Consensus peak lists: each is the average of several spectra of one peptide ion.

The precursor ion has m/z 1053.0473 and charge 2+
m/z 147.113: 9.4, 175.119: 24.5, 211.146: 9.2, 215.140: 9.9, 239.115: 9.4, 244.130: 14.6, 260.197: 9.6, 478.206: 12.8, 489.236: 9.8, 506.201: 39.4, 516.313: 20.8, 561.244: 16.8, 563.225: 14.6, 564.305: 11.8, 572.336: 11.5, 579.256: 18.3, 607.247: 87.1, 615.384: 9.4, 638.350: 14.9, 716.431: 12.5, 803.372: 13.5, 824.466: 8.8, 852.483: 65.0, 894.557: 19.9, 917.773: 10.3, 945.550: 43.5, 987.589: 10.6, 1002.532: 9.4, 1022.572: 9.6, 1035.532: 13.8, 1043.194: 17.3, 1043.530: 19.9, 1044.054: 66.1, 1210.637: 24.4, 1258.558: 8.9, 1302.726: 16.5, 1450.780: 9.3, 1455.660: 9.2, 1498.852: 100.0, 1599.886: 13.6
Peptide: E(pyro)EQHTPVSDISALTVGQALK
Reliability: good
PTMs: cyclisation to pyroglutamate on E1
Calculated monoisotopic mass: 2104.0800 Da
Explained intensity: 54%
Backbone bonds with an ion: 9 of 19
Organism: Escherichia coli
Peak assignments:
m/z 147.113: 9.4 (y1+), 175.119: 24.5 (?), 211.146: 9.2 (?), 215.140: 9.9 (internal-LT), 239.115: 9.4 (internal-HT), 244.130: 14.6 (?), 260.197: 9.6 (y2+), 478.206: 12.8 (a4+), 489.236: 9.8 (?), 506.201: 39.4 (b4+), 516.313: 20.8 (y5+), 561.244: 16.8 (?), 563.225: 14.6 (?), 564.305: 11.8 (?), 572.336: 11.5 (?), 579.256: 18.3 (a5+), 607.247: 87.1 (b5+), 615.384: 9.4 (y6+), 638.350: 14.9 (?), 716.431: 12.5 (y7+), 803.372: 13.5 (b7+), 824.466: 8.8 (?), 852.483: 65.0 (?), 894.557: 19.9 (?), 917.773: 10.3 (?), 945.550: 43.5 (?), 987.589: 10.6 (y10+), 1002.532: 9.4 (?), 1022.572: 9.6 (?), 1035.532: 13.8 (?), 1043.194: 17.3 (?), 1043.530: 19.9 (?), 1044.054: 66.1 (parent-H2O++), 1210.637: 24.4 (?), 1258.558: 8.9 (?), 1302.726: 16.5 (y13+), 1450.780: 9.3 (?), 1455.660: 9.2 (?), 1498.852: 100.0 (y15+), 1599.886: 13.6 (y16+)

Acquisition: The sample material stems from Escherichia coli. The method of fragmentation was HCD.